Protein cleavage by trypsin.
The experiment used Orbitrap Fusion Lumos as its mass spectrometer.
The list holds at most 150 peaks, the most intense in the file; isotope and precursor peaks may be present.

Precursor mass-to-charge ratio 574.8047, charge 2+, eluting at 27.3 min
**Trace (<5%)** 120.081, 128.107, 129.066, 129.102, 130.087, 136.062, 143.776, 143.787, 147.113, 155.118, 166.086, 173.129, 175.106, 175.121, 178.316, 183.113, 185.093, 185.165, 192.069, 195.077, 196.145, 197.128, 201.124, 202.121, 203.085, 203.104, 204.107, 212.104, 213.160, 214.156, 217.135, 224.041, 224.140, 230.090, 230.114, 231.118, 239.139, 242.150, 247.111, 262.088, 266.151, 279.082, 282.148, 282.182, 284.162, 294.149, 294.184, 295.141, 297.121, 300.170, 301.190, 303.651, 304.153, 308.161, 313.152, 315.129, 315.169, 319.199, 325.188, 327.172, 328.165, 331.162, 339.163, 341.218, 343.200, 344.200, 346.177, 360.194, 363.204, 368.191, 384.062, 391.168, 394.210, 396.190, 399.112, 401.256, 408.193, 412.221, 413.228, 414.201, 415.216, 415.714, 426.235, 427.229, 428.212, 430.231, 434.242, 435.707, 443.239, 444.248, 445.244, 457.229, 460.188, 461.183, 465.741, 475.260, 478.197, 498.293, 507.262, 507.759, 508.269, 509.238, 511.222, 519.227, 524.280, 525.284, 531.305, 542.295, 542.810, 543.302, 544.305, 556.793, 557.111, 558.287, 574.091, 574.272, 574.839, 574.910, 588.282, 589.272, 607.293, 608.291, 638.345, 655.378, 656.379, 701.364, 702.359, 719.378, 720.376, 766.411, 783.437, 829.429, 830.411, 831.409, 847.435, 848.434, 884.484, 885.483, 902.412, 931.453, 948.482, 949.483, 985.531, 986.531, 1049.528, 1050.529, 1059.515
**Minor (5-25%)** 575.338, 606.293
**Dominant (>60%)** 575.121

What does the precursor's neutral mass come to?
1147.595 Da, from (m/z − 1.00728) × 2.

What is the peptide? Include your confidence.
VTTQLPTNM(+15.99)K
Chance of being right: 99%

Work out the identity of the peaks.
129.102: y1-H2O, 130.087: y1-NH3, 147.113: y1, 173.129: a2, 175.106: int. TT-CO, 183.113: b2-H2O, 185.093: int. TT-H2O, 201.124: b2, 202.121: int. TQ-CO, 203.104: int. TT, 212.104: int. TQ-H2O, 214.156: int. QL-CO, 230.114: int. TQ, 231.118: int. TQ iso1, 242.150: int. QL, 262.088: int. NM(+15.99), 284.162: b3-H2O, 294.149: y2, 295.141: y5-NH3++, 303.651: y5++, 304.153: y5++ iso1, 313.152: int. PTN, 325.188: int. TQL-H2O, 331.162: int. TTQ, 343.200: int. TQL, 344.200: int. TQL iso1, 360.194: y6++, 391.168: y3-NH3, 408.193: y3, 412.221: b4-H2O, 413.228: b4-H2O iso1, 415.216: y7-H2O++, 415.714: y7-H2O++ iso1, 426.235: int. LPTN, 430.231: b4, 444.248: int. TTQL, 445.244: y4-CH4SO, 460.188: int. PTNM(+15.99), 465.741: y8-H2O++, 509.238: y4, 542.295: y5-CH4SO, 543.302: y5-CH4SO iso1, 544.305: y5-CH4SO iso2, 588.282: y5-H2O, 589.272: y5-NH3, 606.293: y5, 607.293: y5 iso1, 608.291: y5 iso2, 655.378: y6-CH4SO, 656.379: y6-CH4SO iso1, 701.364: y6-H2O, 719.378: y6, 720.376: y6 iso1, 783.437: y7-CH4SO, 829.429: y7-H2O, 830.411: y7-NH3, 831.409: y7-NH3 iso1, 847.435: y7, 848.434: y7 iso1, 884.484: y8-CH4SO, 885.483: y8-CH4SO iso1, 931.453: y8-NH3, 948.482: y8, 949.483: y8 iso1, 985.531: y9-CH4SO, 986.531: y9-CH4SO iso1, 1049.528: y9, 1050.529: y9 iso1

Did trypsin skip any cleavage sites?
Zero.

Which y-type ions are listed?
y1, y2, y3, y4, y5, y6, y7, y8 and y9.